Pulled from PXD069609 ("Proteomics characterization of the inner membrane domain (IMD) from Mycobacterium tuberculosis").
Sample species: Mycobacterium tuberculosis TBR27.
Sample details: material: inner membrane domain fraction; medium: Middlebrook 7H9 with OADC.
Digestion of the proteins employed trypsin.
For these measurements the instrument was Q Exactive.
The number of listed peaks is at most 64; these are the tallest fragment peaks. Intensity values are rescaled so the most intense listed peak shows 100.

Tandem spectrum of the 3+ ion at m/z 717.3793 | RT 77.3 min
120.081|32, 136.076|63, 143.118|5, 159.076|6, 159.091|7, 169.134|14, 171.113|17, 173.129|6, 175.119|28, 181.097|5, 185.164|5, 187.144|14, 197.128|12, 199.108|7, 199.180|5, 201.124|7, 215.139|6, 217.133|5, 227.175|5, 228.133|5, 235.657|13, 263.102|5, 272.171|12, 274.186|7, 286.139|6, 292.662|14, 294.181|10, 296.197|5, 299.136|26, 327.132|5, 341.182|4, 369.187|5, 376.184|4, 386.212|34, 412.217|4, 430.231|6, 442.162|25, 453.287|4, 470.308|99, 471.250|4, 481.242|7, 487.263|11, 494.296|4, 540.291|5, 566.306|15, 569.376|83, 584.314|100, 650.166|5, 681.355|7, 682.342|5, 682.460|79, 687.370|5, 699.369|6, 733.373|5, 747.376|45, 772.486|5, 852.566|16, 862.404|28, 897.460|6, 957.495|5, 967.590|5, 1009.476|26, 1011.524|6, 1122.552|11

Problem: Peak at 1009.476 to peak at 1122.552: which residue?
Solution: The gap equals 113.076 and corresponds to leucine or isoleucine (L/I), which has a residue mass of 113.084.

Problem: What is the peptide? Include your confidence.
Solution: SATGLSLSPTLIFDYPTPNR
Confidence in the match: 90%
Other candidates: -

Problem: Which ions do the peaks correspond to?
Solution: {"120.081": "Imm-F", "136.076": "Imm-Y", "143.118": "internal-GL-CO", "159.076": "b2", "171.113": "internal-GL", "173.129": "internal-LS-CO", "175.119": "y1", "181.097": "internal-PT-H2O", "187.144": "internal-TL-CO", "197.128": "internal-TL-H2O", "199.108": "internal-PT", "199.180": "internal-LI-CO", "201.124": "internal-LS", "215.139": "internal-TL", "227.175": "internal-LI", "263.102": "internal-FD", "286.139": "internal-SPT", "292.662": "y5 2+", "299.136": "b4-H2O", "369.187": "y3-NH3", "376.184": "internal-IFD", "386.212": "y3", "412.217": "b5-H2O", "430.231": "b5", "487.263": "y4", "566.306": "y5-H2O", "584.314": "y5", "687.370": "internal-PTLIFD", "699.369": "b8-H2O", "747.376": "y6", "862.404": "y7", "897.460": "b10-H2O", "1009.476": "y8", "1122.552": "y9"}

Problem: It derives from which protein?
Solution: Mycoketide-CoA synthase (pks12, I6XD69), residues 2010 to 2029.

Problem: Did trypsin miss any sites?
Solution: No.